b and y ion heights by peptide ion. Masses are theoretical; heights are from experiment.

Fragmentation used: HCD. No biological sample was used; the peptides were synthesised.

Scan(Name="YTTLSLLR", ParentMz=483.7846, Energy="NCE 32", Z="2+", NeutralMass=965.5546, peaks=[(702.451, 100, "y6"), (488.319, 54, "y4"), (803.499, 33, "y7"), (601.403, 32, "y5"), (265.118, 13, "b2"), (175.119, 12, "y1"), (401.287, 7, "y3"), (288.203, 4, "y2")])

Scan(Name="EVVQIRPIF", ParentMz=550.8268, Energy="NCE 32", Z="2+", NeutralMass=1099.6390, peaks=[(773.467, 100, "y6"), (645.408, 88, "y5"), (872.535, 86, "y7"), (532.324, 53, "y4"), (229.118, 52, "b2"), (166.086, 21, "y1"), (376.223, 10, "y3"), (725.430, 8, "b6"), (328.187, 6, "b3"), (436.771, 4, "y7^2"), (456.245, 4, "b4"), (387.237, 3, "y6^2"), (935.567, 3, "b8"), (279.170, 2, "y2"), (971.604, 2, "y8")])

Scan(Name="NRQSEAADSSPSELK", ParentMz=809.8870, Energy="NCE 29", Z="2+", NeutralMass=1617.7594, peaks=[(872.386, 100, "b8"), (1046.450, 100, "b10"), (1359.577, 82, "b13"), (260.197, 73, "y2"), (573.324, 64, "y5"), (747.388, 64, "y7"), (147.113, 45, "y1"), (1472.661, 36, "b14"), (615.284, 27, "b5"), (757.359, 27, "b7"), (686.322, 18, "b6"), (862.415, 18, "y8"), (959.418, 18, "b9"), (1004.490, 18, "y10"), (1230.535, 18, "b12"), (271.151, 9, "b2"), (660.356, 9, "y6"), (680.292, 9, "b13^2"), (933.452, 9, "y9")])

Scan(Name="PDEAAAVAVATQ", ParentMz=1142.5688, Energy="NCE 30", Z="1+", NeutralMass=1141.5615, peaks=[(555.241, 100, "b6"), (725.346, 85, "b8"), (654.309, 64, "b7"), (413.167, 49, "b4"), (484.204, 39, "b5"), (342.130, 33, "b3"), (824.415, 21, "b9"), (213.087, 10, "b2"), (895.452, 8, "b10"), (248.124, 6, "y2"), (147.076, 5, "y1")])

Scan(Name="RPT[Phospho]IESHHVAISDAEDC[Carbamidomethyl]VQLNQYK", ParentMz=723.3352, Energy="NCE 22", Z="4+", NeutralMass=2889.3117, peaks=[(793.420, 100, "y6"), (999.922, 63, "b17^2"), (665.362, 56, "y5"), (552.278, 52, "y4"), (613.607, 51, "b16^3"), (862.394, 51, "b15^2"), (919.907, 42, "b16^2"), (797.872, 33, "b14^2"), (666.951, 29, "b17^3"), (1049.457, 28, "b18^2"), (742.660, 25, "b19^3"), (892.489, 24, "y7"), (310.176, 21, "y2"), (762.354, 20, "b13^2"), (780.354, 18, "b20^3"), (575.265, 16, "b15^3"), (1113.486, 15, "b19^2"), (861.055, 14, "b22^3"), (438.235, 13, "y3"), (446.748, 13, "y7^2"), (526.763, 13, "y8^2"), (147.113, 12, "y1"), (397.214, 12, "y6^2"), (661.324, 12, "b11^2"), (584.277, 10, "y9^2"), (1052.519, 8, "y8"), (254.161, 7, "b2"), (508.572, 7, "b13^3"), (915.409, 7, "b23^3"), (1167.546, 7, "y9"), (699.974, 6, "b18^3"), (818.369, 6, "b21^3"), (677.302, 5, "b5")])